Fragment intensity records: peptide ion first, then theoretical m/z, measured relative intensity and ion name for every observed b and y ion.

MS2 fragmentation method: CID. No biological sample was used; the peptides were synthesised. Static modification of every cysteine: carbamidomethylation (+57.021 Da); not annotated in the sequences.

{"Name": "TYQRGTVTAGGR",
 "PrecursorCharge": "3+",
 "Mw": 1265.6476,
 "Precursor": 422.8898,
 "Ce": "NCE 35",
 "peak_mz": [145.085,175.119,180.603,231.127,232.140,265.118,275.143,280.661,289.162,331.185,354.177,359.696,360.199,393.177,403.711,437.746,454.235,461.247,489.754,501.776,518.265,549.278,560.315,583.307,606.299,707.347,806.416],
 "rel_int": [3,1,2,21,4,24,2,7,60,2,10,1,48,2,44,6,17,76,29,100,3,2,11,8,2,9,13],
 "label": ["y3^2","y1","y4^2","y5^2","y2","b2","b4^2","y6^2","y3","y7^2","b6^2","y8^2","y4","b3","b7^2","y9^2","b8^2","y5","b9^2","y10^2","b10^2","b4","y6","y11^2","b5","b6","b7"]}

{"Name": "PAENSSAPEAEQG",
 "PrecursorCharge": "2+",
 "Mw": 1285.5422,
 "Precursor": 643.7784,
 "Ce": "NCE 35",
 "peak_mz": [204.098,298.140,333.140,404.178,412.183,499.215,533.220,586.247,630.273,657.284,701.310,788.342,875.374,883.379,954.416,989.417,1083.459],
 "rel_int": [2,4,1,3,3,5,1,11,100,54,10,3,2,6,6,2,9],
 "label": ["y2","b3","y3","y4","b4","b5","y5","b6","y6","b7","y7","y8","y9","b9","b10","y10","b11"]}

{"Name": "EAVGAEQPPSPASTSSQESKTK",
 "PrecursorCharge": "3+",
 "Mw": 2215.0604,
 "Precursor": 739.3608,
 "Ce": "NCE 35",
 "peak_mz": [357.177,428.214,557.257,625.815,669.331,685.315,717.857,766.384,830.413,894.934,930.453,958.963,1008.498],
 "rel_int": [1,1,2,1,1,9,4,100,13,24,7,24,2],
 "label": ["b4","b5","b6","y12^2","y13^2","b7","y14^2","y15^2","y16^2","y17^2","y18^2","y19^2","y20^2"]}